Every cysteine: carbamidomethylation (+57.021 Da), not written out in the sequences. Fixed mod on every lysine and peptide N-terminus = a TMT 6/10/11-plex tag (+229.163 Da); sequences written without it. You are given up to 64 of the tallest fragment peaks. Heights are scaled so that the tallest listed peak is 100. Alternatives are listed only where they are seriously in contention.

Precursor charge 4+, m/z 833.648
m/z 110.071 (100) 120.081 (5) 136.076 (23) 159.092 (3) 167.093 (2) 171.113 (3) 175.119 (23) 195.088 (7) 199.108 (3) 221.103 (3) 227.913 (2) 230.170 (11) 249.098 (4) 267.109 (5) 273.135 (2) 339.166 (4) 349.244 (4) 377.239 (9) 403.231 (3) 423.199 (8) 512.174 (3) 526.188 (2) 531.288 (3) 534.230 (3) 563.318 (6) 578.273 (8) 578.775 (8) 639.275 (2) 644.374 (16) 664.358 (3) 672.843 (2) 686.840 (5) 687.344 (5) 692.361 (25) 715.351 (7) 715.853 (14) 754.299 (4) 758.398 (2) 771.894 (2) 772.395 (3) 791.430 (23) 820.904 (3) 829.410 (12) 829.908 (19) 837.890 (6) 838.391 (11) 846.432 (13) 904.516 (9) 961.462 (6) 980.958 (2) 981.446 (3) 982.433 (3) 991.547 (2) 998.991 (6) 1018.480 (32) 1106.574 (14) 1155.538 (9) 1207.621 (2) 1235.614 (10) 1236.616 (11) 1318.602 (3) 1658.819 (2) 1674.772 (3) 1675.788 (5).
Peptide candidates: {"FWEVISDEHGIDPTGTYHGDSDLQLDR": "near certain"}
Backbone bonds with an ion: 21 of 26 | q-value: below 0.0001 | Protein's organism: Homo sapiens | Precursor neutral mass: 3330.563 Da
Assigned peaks: {"175.12": "y(1)", "403.23": "y(3)", "531.29": "y(4)", "644.37": "y(5)", "846.43": "y(7)", "961.46": "y(8)", "1018.48": "y(9)", "1155.54": "y(10)", "578.27": "y(10)^2+", "1318.60": "y(11)", "1674.77": "y(15)", "837.89": "y(15)^2+", "377.24": "b(1)", "563.32": "b(2)", "692.36": "b(3)", "791.43": "b(4)", "904.52": "b(5)", "991.55": "b(6)", "1106.57": "b(7)", "1235.61": "b(8)", "686.84": "b(9)^2+", "715.35": "b(10)^2+", "771.89": "b(11)^2+", "829.41": "b(12)^2+", "349.24": "a(1)", "1207.62": "a(8)", "167.09": "int. HG-28", "171.11": "int. GI", "195.09": "int. HG", "199.11": "int. PT", "249.10": "int. EH-18", "267.11": "int. EH", "423.20": "int. HGID", "110.07": "immonium H", "120.08": "immonium F", "136.08": "immonium Y", "159.09": "immonium W", "230.17": "whole tag", "578.78": "y(10)^2+ M+1", "687.34": "b(9)^2+ M+1", "772.40": "b(11)^2+ M+1", "829.91": "b(12)^2+ M+1", "838.39": "y(15)^2+ M+1", "1236.62": "b(8) M+1", "1675.79": "y(15) M+1"}

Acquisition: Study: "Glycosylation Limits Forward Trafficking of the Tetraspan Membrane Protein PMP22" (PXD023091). Source species: Homo sapiens. The study asks how N-glycosylation and ER quality control factors limit plasma membrane trafficking of PMP22 and its Charcot-Marie-Tooth disease variants. Myc-tagged wild type, glycosylation-deficient N41Q and unstable L16P PMP22 were expressed in HEK293 cells and co-immunoprecipitated with anti-myc beads; interacting proteins were quantified by TMT 6-plex against mock (untagged) controls. Recorded for this sample: strain: HEK293; material: cell lysate; treatment: anti-myc co-immunoprecipitation (PMP22 bait); extract: anti-myc immunoprecipitate; method: TMT 6-plex, MudPIT LC-MS/MS. Proteins were digested with trypsin. Fragmentation = HCD.